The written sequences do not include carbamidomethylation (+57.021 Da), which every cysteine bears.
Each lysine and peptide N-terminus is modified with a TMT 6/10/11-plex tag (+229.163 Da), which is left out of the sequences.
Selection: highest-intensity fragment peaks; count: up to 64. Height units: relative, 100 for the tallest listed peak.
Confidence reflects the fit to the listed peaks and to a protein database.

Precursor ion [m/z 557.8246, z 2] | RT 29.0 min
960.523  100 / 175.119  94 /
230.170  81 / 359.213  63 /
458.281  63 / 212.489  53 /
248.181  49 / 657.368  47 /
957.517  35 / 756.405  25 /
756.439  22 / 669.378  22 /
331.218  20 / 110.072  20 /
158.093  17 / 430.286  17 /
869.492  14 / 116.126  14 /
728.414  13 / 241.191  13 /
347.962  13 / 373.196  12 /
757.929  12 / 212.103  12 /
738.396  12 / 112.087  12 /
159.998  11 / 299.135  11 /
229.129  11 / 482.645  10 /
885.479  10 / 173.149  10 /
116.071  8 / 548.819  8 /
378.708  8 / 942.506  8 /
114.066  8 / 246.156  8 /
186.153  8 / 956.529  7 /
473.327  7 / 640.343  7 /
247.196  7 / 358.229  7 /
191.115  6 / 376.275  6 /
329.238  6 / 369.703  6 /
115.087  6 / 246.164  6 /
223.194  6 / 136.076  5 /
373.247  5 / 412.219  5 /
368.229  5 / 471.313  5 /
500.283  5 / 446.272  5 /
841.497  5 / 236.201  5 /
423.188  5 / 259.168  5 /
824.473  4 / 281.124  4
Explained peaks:
175.119: y1
246.156: y2
446.272: y4
657.368: y6
756.439: y7
359.213: b1
458.281: b2
669.378: b4
756.405: b5
869.492: b6
158.093: y1-NH3
229.129: y2-NH3
640.343: y6-NH3
738.396: b5-H2O
331.218: a1
430.286: a2
728.414: a5
841.497: a6
548.819: parent-H2O++
212.103: internal PN
281.124: internal PNS-H2O
299.135: internal PNS
412.219: internal PNSL
112.087: imm R-NH3
230.170: cleaved tag
Putative IDs:
- EVPNSLAR (prob. 0.99)
PTMs: only the fixed ones
Monoisotopic mass: 1113.6345 Da
Error: +0.1 ppm
Intensity explained: 54%
Backbone bonds with an ion: 6 of 7
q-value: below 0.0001
Order taken from the database: P3-N4

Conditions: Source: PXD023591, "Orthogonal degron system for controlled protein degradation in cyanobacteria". The sample was obtained from Synechococcus elongatus PCC 7942 = FACHB-805. Sample details: strain: PCC 7942; method: TMT labelling, nanoLC-MS/MS Q Exactive HF-X, HCD DDA; mixed conditions: uninduced, 2 h induced, 4 h induced degron system (3 replicates each). Protease for the digest: trypsin.